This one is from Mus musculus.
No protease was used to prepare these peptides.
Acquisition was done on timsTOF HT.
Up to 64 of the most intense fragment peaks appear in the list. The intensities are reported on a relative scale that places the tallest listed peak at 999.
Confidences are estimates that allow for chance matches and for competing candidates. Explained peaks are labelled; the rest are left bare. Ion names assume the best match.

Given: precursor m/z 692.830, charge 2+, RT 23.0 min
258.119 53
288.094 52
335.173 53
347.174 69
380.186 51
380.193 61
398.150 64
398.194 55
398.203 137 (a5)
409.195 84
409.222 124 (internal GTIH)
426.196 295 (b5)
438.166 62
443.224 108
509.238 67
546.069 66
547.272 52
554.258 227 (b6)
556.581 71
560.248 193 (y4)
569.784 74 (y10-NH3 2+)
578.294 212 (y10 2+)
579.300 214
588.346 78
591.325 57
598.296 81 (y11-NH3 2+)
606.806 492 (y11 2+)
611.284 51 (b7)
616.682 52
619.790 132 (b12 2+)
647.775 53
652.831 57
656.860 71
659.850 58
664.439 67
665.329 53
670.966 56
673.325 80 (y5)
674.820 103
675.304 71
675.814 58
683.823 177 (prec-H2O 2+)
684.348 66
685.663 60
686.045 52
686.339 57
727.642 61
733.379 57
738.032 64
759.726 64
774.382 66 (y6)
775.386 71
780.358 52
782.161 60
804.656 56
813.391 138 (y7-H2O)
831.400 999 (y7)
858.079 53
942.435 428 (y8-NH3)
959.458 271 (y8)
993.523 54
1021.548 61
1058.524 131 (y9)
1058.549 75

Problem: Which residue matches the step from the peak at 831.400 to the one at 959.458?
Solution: They sit 128.058 apart, and that matches glutamine (Q) (residue mass 128.059).

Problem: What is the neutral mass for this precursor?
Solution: Multiplying (m/z − 1.00728) by 2 gives a neutral mass of 1383.645 Da.

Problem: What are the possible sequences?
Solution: GDGPVQGTIHFEQ (confidence 99%)

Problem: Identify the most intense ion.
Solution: m/z 831.400, ion y7, the last 7 residues (GTIHFEQ), charge 1+.

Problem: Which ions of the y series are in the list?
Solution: y4, y5, y6, y7, y8, y9, y10 and y11.

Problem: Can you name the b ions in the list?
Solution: b5, b6, b7 and b12.